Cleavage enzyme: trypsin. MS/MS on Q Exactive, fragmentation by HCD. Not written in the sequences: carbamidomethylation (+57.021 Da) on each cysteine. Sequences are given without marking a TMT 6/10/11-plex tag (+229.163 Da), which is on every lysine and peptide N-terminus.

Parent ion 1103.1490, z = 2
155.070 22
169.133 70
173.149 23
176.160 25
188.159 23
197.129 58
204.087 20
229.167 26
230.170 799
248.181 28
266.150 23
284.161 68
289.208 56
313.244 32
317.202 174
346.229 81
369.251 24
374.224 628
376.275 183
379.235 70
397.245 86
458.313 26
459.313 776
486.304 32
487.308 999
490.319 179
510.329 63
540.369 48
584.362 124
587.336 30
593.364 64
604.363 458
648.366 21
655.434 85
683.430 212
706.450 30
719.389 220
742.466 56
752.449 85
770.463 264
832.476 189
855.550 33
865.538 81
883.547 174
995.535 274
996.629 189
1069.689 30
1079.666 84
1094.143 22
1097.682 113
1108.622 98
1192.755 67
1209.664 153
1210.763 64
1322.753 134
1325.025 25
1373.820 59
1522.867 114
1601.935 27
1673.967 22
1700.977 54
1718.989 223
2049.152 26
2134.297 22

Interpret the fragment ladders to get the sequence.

The precursor is at m/z 1103.1490, its charge is 2+, and its neutral mass is 2204.283 Da.

y series, read from the C-terminus, starting from water plus a proton (19.018):
y1 376.275: +357.257 = K(+229.16)
y2 490.319: +114.044 = N
y3 604.363: +114.044 = N
y4 719.389: +115.026 = D
y5 832.476: +113.087 = L/I
y6 995.535: +163.059 = Y
y7 1108.622: +113.087 = L/I
y8 1209.664: +101.042 = T
y9 1322.753: +113.089 = L/I
y11 1522.867: +200.114 = tentatively L/I + S, or T + V, order unknown
y13 1718.989: +196.122 = tentatively P + V, order unknown
Difference between MH+ and the last y ion: 486.30 = tentatively R + T, after taking off the terminal +229.16, order unknown

b series from the N-terminal end, starting value H+ (1.007):
b1 317.202: +316.195 = S with the terminal +229.16
b2 374.224: +57.022 = G
b3 487.308: +113.084 = L/I
b4 584.362: +97.054 = P
b5 683.430: +99.068 = V
b6 770.463: +87.033 = S
b7 883.547: +113.084 = L/I
b8 996.629: +113.082 = L/I
b9 1097.682: +101.053 = T
b10 1210.763: +113.081 = L/I
b11 1373.820: +163.057 = Y
b13 1601.935: +228.115 = tentatively D + L/I, or E + V, order unknown
Step from the last b ion to MH+ less water: 585.35 = an unread stretch

The matching peptide is SGLPVSLLTLYLDNNK; 2204.282 Da is its calculated mass. Note that the steps do not separate L from I.

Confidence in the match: near certain, 99%
Annotated peaks: 169.133 [PV-CO internal]; 197.129 [PV internal]; 230.170 [cleaved tag]; 266.150 [PVS-H2O internal]; 284.161 [PVS internal]; 289.208 [a1]; 317.202 [b1]; 346.229 [a2]; 374.224 [b2]; 376.275 [y1]; 397.245 [LPVS internal]; 459.313 [a3]; 487.308 [b3]; 490.319 [y2]; 510.329 [PVSLL internal]; 584.362 [b4]; 587.336 [y3-NH3]; 604.363 [y3]; 655.434 [a5]; 683.430 [b5]; 719.389 [y4]; 742.466 [a6]; 752.449 [b6-H2O]; 770.463 [b6]; 832.476 [y5]; 855.550 [a7]; 865.538 [b7-H2O]; 883.547 [b7]; 995.535 [y6]; 996.629 [b8]; 1069.689 [a9]; 1079.666 [b9-H2O]; 1094.143 [p-H2O++]; 1097.682 [b9]; 1108.622 [y7]; 1192.755 [b10-H2O]; 1209.664 [y8]; 1210.763 [b10]; 1322.753 [y9]; 1373.820 [b11]; 1522.867 [y11]; 1601.935 [b13]; 1700.977 [y13-H2O]; 1718.989 [y13]